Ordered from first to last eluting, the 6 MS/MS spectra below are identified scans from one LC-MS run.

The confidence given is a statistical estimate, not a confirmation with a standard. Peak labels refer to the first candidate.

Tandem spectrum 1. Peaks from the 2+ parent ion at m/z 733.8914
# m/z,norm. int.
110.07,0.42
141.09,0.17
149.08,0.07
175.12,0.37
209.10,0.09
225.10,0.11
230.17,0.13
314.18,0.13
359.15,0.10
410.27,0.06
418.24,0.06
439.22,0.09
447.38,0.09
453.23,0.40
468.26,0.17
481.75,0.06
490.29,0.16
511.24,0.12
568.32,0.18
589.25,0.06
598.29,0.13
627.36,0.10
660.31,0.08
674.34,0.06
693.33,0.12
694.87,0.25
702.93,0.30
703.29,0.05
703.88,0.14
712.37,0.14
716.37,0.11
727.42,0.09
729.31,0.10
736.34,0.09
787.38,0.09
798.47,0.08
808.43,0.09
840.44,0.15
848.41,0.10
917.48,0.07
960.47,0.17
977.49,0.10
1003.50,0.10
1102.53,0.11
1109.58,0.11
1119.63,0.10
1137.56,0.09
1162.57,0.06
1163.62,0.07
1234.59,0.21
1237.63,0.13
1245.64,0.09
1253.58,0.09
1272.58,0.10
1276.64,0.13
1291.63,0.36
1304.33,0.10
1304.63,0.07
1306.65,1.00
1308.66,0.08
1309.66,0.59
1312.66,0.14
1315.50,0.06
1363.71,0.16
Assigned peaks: 175.12 [y1] | 712.37 [y6] | 977.49 [y8] | 490.29 [b2] | 627.36 [b3] | 1163.62 [b8] | 808.43 [b5-H2O] | 110.07 [immonium H]
Candidate peptides:
  [TMTpro]-GQHQAHSLER (confident, 99%)
Backbone bonds with an ion: 5 of 9
Organism: Homo sapiens
Measured neutral mass: 1465.768 Da

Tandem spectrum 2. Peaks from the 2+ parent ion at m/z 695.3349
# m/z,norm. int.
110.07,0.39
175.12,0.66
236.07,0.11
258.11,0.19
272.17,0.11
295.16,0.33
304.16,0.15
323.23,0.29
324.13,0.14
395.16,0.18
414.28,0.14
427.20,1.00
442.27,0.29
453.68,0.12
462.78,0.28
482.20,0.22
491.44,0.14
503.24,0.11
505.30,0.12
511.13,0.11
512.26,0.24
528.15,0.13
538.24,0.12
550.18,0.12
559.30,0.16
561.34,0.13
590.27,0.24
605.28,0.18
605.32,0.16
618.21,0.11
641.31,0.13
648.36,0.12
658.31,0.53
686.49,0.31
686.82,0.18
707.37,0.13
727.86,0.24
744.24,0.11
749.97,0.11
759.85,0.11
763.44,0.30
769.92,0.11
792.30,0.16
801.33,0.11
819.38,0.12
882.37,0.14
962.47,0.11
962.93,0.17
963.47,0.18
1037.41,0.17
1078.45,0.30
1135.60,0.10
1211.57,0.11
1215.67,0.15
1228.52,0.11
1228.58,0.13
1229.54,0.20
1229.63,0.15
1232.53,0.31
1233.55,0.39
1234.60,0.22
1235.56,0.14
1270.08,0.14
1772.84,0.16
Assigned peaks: 175.12 [y1] | 427.20 [y3] | 801.33 [y6] | 442.27 [b1] | 963.47 [b5] | 414.28 [a1] | 561.34 [a2] | 686.82 [precursor-NH3^2] | 528.15 [C[Carbamidomethyl]DHD internal] | 110.07 [immonium H]
Candidate peptides:
  [TMTpro]-HFVC[Carbamidomethyl]DHDR (fairly confident, 90%)
Backbone bonds with an ion: 4 of 7
Organism: Homo sapiens
Measured neutral mass: 1388.655 Da

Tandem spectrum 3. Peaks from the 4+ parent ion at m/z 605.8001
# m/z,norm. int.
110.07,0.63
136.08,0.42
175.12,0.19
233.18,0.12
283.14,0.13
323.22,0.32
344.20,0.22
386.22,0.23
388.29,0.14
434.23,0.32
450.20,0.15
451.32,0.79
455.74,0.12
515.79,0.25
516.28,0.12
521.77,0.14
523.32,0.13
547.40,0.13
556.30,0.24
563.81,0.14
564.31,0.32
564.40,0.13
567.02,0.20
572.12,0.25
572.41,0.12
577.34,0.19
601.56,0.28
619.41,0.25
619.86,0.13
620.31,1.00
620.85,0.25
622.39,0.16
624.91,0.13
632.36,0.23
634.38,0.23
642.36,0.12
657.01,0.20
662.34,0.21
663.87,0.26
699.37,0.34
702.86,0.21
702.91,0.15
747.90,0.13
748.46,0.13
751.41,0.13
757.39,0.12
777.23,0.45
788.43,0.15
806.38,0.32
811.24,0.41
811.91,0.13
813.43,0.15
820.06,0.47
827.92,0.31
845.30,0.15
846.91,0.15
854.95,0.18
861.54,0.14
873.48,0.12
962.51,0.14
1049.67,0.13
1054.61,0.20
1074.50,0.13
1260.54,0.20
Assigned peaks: 175.12 [y1] | 620.31 [y5] | 806.38 [y7] | 634.38 [b3] | 386.22 [b4^2] | 564.31 [b7^2] | 620.85 [b8^2] | 283.14 [PGQ internal] | 110.07 [immonium H] | 136.08 [immonium Y]
Candidate peptides:
  [TMTpro]-SELHIENLNMEADPGQYR (fairly confident, 90%)
Backbone bonds with an ion: 7 of 17
Organism: Homo sapiens
Measured neutral mass: 2419.171 Da

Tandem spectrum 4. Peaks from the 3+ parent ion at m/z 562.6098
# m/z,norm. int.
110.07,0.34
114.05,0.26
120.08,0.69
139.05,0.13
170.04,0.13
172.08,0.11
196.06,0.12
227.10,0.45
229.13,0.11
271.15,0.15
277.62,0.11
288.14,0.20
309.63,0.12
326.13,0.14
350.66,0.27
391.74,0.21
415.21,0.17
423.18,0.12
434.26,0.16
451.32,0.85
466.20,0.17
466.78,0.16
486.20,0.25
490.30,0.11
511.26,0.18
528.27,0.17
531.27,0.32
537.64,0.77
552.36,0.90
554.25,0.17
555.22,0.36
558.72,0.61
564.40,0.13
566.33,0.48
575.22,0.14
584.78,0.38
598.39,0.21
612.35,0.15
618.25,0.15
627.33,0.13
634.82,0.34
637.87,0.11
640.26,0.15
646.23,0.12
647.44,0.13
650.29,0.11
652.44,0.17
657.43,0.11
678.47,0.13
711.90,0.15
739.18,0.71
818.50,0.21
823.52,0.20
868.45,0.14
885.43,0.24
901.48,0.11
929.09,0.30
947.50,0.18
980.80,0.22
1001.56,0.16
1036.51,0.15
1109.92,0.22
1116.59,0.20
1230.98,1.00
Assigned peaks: 451.32 [y1] | 552.36 [y2] | 114.05 [b1] | 326.13 [b3] | 647.44 [y3-H2O] | 120.08 [immonium F]
Candidate peptides:
  [Acetyl]-ADPEVC[Carbamidomethyl]C[Carbamidomethyl]FITK[TMTpro] (confident, 98%)
Backbone bonds with an ion: 4 of 10
Organism: Homo sapiens
Measured neutral mass: 1684.808 Da

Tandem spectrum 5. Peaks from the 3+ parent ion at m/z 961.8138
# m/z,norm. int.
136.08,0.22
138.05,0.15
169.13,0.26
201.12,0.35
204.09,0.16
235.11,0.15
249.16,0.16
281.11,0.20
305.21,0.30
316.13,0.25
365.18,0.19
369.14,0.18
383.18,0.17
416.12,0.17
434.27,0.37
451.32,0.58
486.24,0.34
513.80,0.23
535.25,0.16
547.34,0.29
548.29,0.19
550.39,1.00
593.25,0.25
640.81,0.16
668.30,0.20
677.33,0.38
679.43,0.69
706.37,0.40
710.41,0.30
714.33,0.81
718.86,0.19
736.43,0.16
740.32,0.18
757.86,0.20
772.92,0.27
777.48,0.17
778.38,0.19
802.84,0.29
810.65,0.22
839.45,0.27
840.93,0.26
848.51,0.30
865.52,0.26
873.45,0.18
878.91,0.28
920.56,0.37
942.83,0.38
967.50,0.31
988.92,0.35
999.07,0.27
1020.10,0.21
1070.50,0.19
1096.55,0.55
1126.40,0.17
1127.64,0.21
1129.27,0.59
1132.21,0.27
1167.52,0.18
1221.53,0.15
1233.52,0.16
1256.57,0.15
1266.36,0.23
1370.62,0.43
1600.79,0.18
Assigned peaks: 451.32 [y1] | 550.39 [y2] | 679.43 [y3] | 865.52 [y4] | 1127.64 [y6] | 434.27 [b1] | 547.34 [b2] | 710.41 [b3] | 839.45 [b4] | 967.50 [b5] | 1096.55 [b6] | 1256.57 [b7] | 1370.62 [b8] | 548.29 [VVYW internal] | 136.08 [immonium Y] | 305.21 [cleaved tag]
Candidate peptides:
  [TMTpro]-ELYEQEC[Carbamidomethyl]NGETVVYWEVK[TMTpro] (confident, 99%)
Backbone bonds with an ion: 13 of 17
Organism: Homo sapiens
Measured neutral mass: 2882.420 Da

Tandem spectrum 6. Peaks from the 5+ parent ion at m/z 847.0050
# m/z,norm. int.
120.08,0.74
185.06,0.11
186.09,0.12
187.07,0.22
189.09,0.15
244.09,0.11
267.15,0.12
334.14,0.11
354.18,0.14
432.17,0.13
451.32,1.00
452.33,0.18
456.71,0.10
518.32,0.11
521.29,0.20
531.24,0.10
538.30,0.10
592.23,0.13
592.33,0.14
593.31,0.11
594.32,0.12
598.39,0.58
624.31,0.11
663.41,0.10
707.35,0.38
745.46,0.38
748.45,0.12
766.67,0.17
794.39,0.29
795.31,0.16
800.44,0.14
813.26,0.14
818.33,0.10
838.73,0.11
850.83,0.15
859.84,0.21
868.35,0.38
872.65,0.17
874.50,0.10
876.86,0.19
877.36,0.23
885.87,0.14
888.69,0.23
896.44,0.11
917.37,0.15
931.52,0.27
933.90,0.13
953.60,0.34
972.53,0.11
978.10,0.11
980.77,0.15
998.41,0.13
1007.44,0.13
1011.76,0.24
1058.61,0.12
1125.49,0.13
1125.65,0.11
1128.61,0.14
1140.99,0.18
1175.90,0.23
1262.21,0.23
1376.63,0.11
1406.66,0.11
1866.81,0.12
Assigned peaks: 451.32 [y1] | 598.39 [y2] | 745.46 [y3] | 874.50 [y4] | 931.52 [y5] | 521.29 [b2] | 592.33 [b3] | 707.35 [b4] | 794.39 [b5] | 1125.49 [b8] | 244.09 [GEG internal] | 334.14 [GEF internal] | 432.17 [STDQ internal] | 120.08 [immonium F]
Candidate peptides:
  [TMTpro]-TDADSESDNSDNNTIFVQGLGEGVSTDQVGEFFK[TMTpro] (fairly confident, 90%)
Backbone bonds with an ion: 10 of 33
Organism: Homo sapiens
Measured neutral mass: 4229.989 Da

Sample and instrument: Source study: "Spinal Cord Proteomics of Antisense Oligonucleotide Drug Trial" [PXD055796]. Material from Homo sapiens was analysed. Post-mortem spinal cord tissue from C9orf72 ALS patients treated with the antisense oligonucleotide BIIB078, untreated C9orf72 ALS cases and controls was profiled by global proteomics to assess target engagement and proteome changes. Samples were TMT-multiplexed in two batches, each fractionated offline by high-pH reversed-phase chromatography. Conditions of this sample: run type: fraction series; material: spinal cord tissue; extract: high-pH reversed-phase peptide fraction; fraction: 56. Proteins were digested with trypsin. Acquired on Orbitrap Astral with HCD.